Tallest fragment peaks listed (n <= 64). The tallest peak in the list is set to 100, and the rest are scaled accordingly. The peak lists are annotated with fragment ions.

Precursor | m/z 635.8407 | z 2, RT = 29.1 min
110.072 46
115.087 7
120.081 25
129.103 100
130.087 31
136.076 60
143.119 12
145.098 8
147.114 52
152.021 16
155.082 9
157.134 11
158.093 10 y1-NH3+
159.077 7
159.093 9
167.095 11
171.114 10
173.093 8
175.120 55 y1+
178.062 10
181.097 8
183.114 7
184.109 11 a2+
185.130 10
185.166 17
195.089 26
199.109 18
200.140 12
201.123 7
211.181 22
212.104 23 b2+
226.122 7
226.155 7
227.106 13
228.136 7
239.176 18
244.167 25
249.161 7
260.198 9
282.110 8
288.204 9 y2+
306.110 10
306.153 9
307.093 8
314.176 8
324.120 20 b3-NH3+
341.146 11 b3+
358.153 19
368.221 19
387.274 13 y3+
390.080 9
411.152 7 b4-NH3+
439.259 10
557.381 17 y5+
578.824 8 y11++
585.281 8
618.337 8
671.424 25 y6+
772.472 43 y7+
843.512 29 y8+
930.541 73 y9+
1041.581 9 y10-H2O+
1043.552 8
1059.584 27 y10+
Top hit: NPESATNGIVLR, very strong, 99%
Mass error: -0.7 ppm | Cleavages seen: 10 of 11 | Residues the ladder does not order: G8-I9

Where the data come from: Digestion enzyme: trypsin. MS/MS fragmentation: HCD.